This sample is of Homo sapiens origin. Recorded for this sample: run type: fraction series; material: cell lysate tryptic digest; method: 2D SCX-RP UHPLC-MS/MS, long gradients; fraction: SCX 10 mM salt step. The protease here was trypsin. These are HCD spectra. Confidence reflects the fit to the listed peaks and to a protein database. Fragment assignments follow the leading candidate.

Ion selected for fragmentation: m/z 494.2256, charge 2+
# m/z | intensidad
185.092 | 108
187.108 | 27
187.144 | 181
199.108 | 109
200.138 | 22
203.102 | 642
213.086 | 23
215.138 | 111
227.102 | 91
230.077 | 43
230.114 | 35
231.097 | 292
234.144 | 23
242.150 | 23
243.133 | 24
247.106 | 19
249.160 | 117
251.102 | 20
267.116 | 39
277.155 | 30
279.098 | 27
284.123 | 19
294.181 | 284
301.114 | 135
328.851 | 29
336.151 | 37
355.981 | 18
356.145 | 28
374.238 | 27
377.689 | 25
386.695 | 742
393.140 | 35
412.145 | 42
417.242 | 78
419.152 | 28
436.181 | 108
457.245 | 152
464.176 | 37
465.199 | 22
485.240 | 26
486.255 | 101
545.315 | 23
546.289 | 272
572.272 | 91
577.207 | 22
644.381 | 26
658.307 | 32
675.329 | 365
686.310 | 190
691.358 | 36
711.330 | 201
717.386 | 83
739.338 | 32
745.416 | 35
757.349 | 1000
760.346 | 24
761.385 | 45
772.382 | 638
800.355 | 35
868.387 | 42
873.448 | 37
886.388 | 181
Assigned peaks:
y2 294.181
y3 457.245
y4 572.272
y5 686.310
y6 757.349
y7 886.388
b2 231.097
y2-NH3 277.155
y6-H2O 739.338
y7-H2O 868.387
b2-H2O 213.086
b3-H2O 284.123
a2 203.102
internal ND 230.077
internal DY-CO 251.102
internal DY 279.098
internal AND 301.114
internal NDY 393.140
internal ANDY 464.176
Call: TQ(deam)ANDYFK (confident, 99%)
PTMs: deamidation on Q2; Molecular formula: C44H62N10O16; Calculated monoisotopic mass: 986.4345 Da; Intensity explained: 44%; Backbone bonds with an ion: 6 of 7; Source protein: Serine/threonine-protein phosphatase 5 (PPP5C, P53041); Precursor neutral mass: 986.437 Da; Stretches of unproven order: F7-K8